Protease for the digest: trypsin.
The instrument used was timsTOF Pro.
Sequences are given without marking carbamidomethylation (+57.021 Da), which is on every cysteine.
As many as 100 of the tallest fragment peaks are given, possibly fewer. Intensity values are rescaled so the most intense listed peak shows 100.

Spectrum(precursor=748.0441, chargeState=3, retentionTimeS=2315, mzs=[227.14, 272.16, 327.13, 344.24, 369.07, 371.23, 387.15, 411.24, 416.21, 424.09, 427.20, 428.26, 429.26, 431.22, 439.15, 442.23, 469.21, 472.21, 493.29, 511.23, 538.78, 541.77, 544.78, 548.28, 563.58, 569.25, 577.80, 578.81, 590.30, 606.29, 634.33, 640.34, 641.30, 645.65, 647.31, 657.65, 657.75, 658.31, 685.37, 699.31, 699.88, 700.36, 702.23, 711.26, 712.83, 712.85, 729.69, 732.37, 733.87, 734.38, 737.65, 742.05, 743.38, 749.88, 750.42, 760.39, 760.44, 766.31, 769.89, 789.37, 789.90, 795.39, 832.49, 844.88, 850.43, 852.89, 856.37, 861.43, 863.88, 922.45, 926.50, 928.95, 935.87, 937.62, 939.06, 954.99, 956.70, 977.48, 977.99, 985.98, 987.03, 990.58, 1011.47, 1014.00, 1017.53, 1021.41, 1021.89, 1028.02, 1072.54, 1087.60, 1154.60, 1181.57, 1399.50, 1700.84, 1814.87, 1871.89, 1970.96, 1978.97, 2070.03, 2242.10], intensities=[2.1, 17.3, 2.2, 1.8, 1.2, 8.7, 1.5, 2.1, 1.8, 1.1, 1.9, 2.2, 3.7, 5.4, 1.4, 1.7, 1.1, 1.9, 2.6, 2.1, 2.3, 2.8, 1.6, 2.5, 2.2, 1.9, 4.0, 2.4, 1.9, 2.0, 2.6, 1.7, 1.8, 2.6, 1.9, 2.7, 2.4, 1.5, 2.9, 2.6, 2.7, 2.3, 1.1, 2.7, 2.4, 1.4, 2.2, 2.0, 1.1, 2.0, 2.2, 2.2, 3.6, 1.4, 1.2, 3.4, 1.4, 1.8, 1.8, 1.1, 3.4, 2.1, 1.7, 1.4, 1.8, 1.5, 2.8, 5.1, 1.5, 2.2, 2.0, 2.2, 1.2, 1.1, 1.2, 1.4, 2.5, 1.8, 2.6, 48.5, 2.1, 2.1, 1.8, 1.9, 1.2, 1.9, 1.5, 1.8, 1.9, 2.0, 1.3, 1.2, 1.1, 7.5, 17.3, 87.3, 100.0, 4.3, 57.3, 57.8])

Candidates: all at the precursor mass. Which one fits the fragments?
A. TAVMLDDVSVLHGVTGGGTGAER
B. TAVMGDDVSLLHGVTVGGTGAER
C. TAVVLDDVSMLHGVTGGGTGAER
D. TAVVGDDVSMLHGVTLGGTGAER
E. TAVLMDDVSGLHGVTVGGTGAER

Option D.

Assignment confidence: very high, 99%
Peaks accounted for:
- b3, 272.16
- b4, 371.23
- int(VGDD), 387.15
- y9 2+, 431.22
- y12 2+, 577.80
- y13 2+, 634.33
- y7, 647.31
- b7, 658.31
- y15-H2O 2+, 734.38
- prec-H2O 3+, 742.05
- y15 2+, 743.38
- y8, 760.39
- y17 2+, 850.43
- y9, 861.43
- y20-NH3 2+, 977.48
- y20 2+, 985.98
- y11, 1017.53
- y12, 1154.60
- y18, 1814.87
- y19, 1871.89
- y20, 1970.96
- y21, 2070.03
- prec, 2242.10